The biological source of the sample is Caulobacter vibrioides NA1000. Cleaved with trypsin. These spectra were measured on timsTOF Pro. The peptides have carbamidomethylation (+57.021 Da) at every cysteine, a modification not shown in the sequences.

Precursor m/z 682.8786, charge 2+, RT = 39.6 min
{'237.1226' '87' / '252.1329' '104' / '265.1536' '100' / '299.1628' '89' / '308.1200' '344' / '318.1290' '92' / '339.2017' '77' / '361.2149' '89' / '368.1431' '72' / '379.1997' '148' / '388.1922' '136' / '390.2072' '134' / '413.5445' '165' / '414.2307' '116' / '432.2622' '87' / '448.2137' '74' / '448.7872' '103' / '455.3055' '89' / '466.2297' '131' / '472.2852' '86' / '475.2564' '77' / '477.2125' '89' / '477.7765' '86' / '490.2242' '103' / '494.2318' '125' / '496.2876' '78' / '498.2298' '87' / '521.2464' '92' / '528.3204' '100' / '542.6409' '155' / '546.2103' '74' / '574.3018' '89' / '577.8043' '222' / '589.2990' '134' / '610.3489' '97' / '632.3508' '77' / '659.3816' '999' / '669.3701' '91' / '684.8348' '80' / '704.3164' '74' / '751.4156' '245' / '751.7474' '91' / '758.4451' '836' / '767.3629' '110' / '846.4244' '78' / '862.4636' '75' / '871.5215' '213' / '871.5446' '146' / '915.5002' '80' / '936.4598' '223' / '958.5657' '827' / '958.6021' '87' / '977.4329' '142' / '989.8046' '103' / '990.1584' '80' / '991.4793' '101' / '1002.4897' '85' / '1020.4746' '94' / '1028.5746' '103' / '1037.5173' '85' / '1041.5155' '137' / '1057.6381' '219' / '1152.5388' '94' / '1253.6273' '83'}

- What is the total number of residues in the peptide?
  13 amino acid residues.

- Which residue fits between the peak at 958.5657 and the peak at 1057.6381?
  A gap of 99.0724 fits valine (V), residue mass 99.0684.

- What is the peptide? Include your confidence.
  SGYVSIVNLASVR [99%]

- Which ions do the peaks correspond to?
  308.1200 -> b3 | 361.2149 -> y3 | 414.2307 -> internal-SIVN | 432.2622 -> y4 | 466.2297 -> a5 | 494.2318 -> b5 | 528.3204 -> y5-NH3 | 589.2990 -> b6-H2O | 659.3816 -> y6 | 758.4451 -> y7 | 871.5446 -> y8 | 915.5002 -> b9-H2O | 958.5657 -> y9 | 1057.6381 -> y10